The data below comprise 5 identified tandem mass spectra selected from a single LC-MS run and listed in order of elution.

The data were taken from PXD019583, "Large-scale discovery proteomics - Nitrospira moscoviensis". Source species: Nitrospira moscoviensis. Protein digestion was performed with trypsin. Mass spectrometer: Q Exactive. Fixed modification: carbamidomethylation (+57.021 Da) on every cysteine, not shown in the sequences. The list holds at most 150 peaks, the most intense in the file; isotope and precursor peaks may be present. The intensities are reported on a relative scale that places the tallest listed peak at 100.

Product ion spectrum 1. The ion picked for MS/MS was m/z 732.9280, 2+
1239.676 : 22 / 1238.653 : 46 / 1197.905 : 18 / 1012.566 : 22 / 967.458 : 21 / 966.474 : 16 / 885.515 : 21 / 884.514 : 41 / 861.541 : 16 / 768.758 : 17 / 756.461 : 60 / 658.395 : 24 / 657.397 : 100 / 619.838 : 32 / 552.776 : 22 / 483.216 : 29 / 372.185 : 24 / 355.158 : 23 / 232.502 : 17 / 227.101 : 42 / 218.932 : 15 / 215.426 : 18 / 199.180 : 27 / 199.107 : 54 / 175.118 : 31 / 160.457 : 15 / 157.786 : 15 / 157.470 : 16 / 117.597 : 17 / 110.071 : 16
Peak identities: [(175.118, "y1 +R"), (657.397, "y6"), (756.461, "y7 +V"), (884.514, "y8 +Q"), (1012.566, "y9 +Q"), (1238.653, "y11 +PE"), (619.838, "y11++"), (199.180, "a2"), (355.158, "int(PEQ)"), (483.216, "int(PEQQ)"), (658.395, "y6 isotope"), (885.515, "y8 isotope")]
Proposed sequence: LIPEQQVGVNIVR [90%]
Formula: C65H113N19O19
From protein: Chaperonin GroEL (groEL, A0A0K2G9S5)
Observed mass: 1463.841 Da

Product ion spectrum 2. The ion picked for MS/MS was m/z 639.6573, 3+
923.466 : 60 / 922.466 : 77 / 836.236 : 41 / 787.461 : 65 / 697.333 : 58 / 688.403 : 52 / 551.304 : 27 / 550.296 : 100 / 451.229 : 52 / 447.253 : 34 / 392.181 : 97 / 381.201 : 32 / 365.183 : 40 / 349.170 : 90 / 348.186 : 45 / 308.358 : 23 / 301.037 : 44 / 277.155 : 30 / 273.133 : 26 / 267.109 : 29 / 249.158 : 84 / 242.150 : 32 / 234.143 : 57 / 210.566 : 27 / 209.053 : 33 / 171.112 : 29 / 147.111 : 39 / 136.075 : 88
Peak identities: [(147.111, "y1 +K"), (234.143, "y2 +S"), (365.183, "y3 +M"), (922.466, "y9"), (267.109, "b2 +HE"), (451.229, "b4 +AI"), (550.296, "b5 +V"), (697.333, "b6 +M(+15.99)"), (349.170, "b6++"), (171.112, "int(AV)"), (242.150, "int(QL)"), (551.304, "b5 isotope"), (923.466, "y9 isotope")]
Proposed sequence: HEAIVM(+15.99)QAVSATGQLMSK [90%]
Formula: C80H137N23O27S2
From protein: Pyruvate:ferredoxin oxidoreductase epsilon subunit (porE, A0A0K2G8E5)
Observed mass: 1915.950 Da

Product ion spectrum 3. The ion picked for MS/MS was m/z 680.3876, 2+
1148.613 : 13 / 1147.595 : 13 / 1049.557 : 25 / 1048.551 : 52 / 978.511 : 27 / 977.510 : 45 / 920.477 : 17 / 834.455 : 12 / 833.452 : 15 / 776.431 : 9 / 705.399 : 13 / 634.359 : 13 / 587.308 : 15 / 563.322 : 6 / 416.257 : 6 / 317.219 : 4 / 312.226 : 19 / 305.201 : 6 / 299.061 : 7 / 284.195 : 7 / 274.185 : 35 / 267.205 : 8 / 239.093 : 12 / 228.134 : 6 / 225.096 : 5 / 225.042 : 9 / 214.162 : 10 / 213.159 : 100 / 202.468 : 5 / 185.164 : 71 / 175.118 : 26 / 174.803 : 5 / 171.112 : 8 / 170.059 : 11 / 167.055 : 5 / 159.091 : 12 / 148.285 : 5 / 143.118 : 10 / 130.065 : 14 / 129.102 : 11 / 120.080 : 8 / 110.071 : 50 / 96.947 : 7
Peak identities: [(175.118, "y1 +R"), (416.257, "y3 +LQ"), (563.322, "y4 +F"), (634.359, "y5 +A"), (705.399, "y6 +A"), (776.431, "y7 +A"), (833.452, "y8 +G"), (920.477, "y9 +S"), (977.510, "y10 +G"), (1048.551, "y11 +A"), (1147.595, "y12 +V"), (213.159, "b2 +VL"), (312.226, "b3 +V"), (185.164, "a2"), (143.118, "int(VA-CO)"), (171.112, "int(VA)"), (228.134, "int(VAG)"), (284.195, "int(LVA)"), (120.080, "imm(F)"), (214.162, "b2 isotope"), (834.455, "y8 isotope"), (978.511, "y10 isotope"), (1049.557, "y11 isotope")]
Proposed sequence: VLVAGSGAAAFLQR [99%]
Formula: C61H102N18O17
From protein: Aminomethyltransferase (gcvT, A0A0K2G6S5)
Observed mass: 1358.761 Da

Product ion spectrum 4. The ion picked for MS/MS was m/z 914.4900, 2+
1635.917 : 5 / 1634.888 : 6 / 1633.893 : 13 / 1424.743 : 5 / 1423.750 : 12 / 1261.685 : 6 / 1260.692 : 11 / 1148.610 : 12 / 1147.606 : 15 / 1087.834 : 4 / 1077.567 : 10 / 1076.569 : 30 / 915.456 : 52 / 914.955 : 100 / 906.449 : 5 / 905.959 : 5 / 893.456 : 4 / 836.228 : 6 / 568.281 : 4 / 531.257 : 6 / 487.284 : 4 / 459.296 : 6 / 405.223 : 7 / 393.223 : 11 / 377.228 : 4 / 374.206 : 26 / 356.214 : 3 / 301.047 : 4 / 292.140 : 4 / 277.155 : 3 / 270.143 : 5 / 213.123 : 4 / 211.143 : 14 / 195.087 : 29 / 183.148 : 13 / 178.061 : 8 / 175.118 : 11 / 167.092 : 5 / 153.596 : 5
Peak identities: [(175.118, "y1 +R"), (393.223, "y3 +FA"), (1076.569, "y10"), (1147.606, "y11 +A"), (1260.692, "y12 +I"), (1423.750, "y13 +Y"), (1633.893, "y15 +PI"), (195.087, "b2 +GH"), (292.140, "b3 +P"), (405.223, "b4 +I"), (568.281, "b5 +Y"), (167.092, "a2"), (377.228, "a4"), (183.148, "int(PI-CO)"), (211.143, "int(PI)"), (277.155, "int(IY)"), (374.206, "int(PIY)"), (1077.567, "y10 isotope"), (1148.610, "y11 isotope"), (1261.685, "y12 isotope"), (1424.743, "y13 isotope"), (1634.888, "y15 isotope")]
Proposed sequence: GHPIYIAPSILSADFAR [99%]
Formula: C85H130N22O23
From protein: Ribulose-phosphate 3-epimerase (cbbE, A0A0K2G709)
Observed mass: 1826.965 Da

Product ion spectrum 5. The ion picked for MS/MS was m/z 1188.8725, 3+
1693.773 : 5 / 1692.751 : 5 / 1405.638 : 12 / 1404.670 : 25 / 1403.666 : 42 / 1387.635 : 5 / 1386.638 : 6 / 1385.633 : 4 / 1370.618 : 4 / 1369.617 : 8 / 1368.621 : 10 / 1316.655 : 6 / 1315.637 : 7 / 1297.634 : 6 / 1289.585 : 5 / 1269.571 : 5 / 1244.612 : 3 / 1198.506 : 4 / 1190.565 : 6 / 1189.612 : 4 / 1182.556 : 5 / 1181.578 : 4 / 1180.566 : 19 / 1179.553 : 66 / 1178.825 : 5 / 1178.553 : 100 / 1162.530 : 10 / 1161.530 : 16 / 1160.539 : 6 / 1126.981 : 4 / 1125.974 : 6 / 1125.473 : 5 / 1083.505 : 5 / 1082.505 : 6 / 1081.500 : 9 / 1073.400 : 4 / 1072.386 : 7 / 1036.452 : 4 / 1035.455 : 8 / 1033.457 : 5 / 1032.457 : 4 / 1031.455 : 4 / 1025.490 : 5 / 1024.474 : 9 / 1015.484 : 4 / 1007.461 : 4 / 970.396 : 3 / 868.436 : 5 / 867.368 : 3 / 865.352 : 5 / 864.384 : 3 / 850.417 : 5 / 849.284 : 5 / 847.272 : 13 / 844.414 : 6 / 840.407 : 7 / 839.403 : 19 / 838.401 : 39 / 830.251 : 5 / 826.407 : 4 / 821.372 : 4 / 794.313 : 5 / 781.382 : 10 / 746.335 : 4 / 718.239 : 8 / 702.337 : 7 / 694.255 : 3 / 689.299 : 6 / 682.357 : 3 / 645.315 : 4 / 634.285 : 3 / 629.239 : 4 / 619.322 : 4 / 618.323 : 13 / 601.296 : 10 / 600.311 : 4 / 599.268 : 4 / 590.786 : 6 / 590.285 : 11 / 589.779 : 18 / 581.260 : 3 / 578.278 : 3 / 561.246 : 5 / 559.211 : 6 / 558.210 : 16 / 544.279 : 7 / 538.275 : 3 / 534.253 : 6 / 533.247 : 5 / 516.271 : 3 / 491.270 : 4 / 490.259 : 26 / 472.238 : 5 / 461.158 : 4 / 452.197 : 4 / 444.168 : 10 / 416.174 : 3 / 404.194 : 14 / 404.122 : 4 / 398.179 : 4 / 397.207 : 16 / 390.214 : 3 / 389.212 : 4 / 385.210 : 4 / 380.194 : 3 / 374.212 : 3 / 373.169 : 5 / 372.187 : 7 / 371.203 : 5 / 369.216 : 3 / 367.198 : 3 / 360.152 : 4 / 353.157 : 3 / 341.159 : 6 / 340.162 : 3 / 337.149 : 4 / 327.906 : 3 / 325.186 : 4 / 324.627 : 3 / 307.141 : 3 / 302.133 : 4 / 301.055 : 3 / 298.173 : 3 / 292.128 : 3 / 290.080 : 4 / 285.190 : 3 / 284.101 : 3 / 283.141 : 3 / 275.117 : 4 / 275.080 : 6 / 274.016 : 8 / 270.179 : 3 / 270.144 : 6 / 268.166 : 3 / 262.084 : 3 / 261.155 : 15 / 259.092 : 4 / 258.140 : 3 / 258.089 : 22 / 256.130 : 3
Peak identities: [(261.155, "y2 +NK"), (389.212, "y3 +Q"), (490.259, "y4 +T"), (618.323, "y5 +Q"), (781.382, "y6 +Y"), (838.401, "y7 +G"), (1024.474, "y8 +W"), (1081.500, "y9 +G"), (1178.553, "y10 +P"), (589.779, "y10++"), (1403.666, "y12 +PQ"), (702.337, "y12++"), (1692.751, "y14 +CE"), (1125.473, "y18++"), (270.179, "b3 +GIV"), (385.210, "b4 +D"), (472.238, "b5 +S"), (868.436, "b9"), (1244.612, "b13"), (1315.637, "b14 +A"), (371.203, "y3-H2O"), (372.187, "y3-NH3"), (600.311, "y5-H2O"), (601.296, "y5-NH3"), (821.372, "y7-NH3"), (1007.461, "y8-NH3"), (1160.539, "y10-H2O"), (1161.530, "y10-NH3"), (1289.585, "y11-NH3"), (1386.638, "y12-NH3"), (367.198, "b4-H2O"), (1297.634, "b14-H2O"), (258.089, "int(PC)"), (262.084, "int(CE-CO)"), (268.166, "int(PIG)"), (275.080, "int(NC)"), (283.141, "int(QPG)"), (290.080, "int(CE)"), (292.128, "int(YQ)"), (298.173, "int(SPI)"), (302.133, "int(VDS)"), (341.159, "int(PGW)"), (380.194, "int(PQPG)"), (397.207, "int(PIGE)"), (398.179, "int(PGWG)"), (404.122, "int(NCE)"), (444.168, "int(PCW)"), (461.158, "int(CWN)"), (558.210, "int(PCWN)"), (561.246, "int(PGWGY)"), (689.299, "int(PGWGYQ)"), (718.239, "int(PCWNC)"), (259.092, "int(PC) isotope"), (559.211, "int(PCWN) isotope"), (590.285, "y10++ isotope"), (590.786, "y10++ 2nd isotope"), (619.322, "y5 isotope"), (839.403, "y7 isotope"), (840.407, "y7 2nd isotope"), (1082.505, "y9 isotope"), (1083.505, "y9 2nd isotope"), (1125.974, "y18++ isotope"), (1162.530, "y10-NH3 isotope"), (1179.553, "y10 isotope"), (1180.566, "y10 2nd isotope"), (1181.578, "y10 3rd isotope"), (1387.635, "y12-NH3 isotope"), (1404.670, "y12 isotope")]
Proposed sequence: GIVDSPIGEFTGAAPCWNCEPQPGWGYQTQNK [90%]
Formula: C157H226N42O50S2
From protein: Uncharacterized protein (NITMOv2_1768, A0A0K2GB67)
Observed mass: 3563.596 Da